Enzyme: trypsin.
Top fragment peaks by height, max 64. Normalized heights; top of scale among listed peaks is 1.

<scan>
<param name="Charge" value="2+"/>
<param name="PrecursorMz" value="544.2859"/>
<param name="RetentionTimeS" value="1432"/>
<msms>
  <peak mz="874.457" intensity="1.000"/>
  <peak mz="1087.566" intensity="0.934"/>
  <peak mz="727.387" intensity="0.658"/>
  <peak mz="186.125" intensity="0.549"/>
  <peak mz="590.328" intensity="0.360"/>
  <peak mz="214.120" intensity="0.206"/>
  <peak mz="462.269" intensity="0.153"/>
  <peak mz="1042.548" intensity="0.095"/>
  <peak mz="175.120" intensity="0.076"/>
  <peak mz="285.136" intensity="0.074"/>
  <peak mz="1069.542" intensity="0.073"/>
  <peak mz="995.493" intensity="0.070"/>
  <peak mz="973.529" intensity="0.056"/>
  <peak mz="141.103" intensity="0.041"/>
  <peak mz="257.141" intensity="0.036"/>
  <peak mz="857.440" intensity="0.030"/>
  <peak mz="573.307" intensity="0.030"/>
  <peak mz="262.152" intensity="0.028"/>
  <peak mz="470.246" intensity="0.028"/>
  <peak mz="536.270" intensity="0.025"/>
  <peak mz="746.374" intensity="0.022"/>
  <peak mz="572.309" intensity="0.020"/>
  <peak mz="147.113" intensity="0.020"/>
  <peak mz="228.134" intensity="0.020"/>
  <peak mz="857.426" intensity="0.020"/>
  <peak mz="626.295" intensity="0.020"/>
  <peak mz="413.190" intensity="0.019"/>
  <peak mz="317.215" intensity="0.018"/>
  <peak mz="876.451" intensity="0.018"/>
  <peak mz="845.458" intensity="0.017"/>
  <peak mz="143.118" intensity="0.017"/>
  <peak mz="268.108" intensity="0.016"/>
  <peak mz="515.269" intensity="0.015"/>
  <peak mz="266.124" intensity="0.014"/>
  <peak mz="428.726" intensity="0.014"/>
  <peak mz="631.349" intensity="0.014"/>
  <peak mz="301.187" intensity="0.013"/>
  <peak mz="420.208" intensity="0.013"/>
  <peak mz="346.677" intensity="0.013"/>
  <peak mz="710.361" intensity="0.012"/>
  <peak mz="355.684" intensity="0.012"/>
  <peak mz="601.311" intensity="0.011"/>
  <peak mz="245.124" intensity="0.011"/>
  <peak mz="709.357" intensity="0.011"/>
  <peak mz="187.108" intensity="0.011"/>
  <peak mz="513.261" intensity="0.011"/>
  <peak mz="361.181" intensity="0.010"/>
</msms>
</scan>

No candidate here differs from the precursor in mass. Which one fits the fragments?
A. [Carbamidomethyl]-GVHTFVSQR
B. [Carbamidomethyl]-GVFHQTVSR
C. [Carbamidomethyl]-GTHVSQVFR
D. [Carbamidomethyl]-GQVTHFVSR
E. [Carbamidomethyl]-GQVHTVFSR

B, peptide [Carbamidomethyl]-GVFHQTVSR. Tally of matched b and y ions: 4 for A, 8 for B, 2 for C, 4 for D and 4 for E.

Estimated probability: 0.85
Explained peaks:
* 175.120 = y1
* 186.125 = a2
* 187.108 = internal-VS
* 214.120 = b2
* 245.124 = y2-NH3
* 257.141 = internal-FH-CO
* 262.152 = y2
* 266.124 = internal-HQ
* 285.136 = internal-FH
* 355.684 = y6-NH3++
* 428.726 = y7-H2O++
* 462.269 = y4
* 573.307 = y5-NH3
* 590.328 = y5
* 710.361 = y6-NH3
* 727.387 = y6
* 857.426 = y7-NH3
* 874.457 = y7
* 973.529 = y8
* 1087.566 = p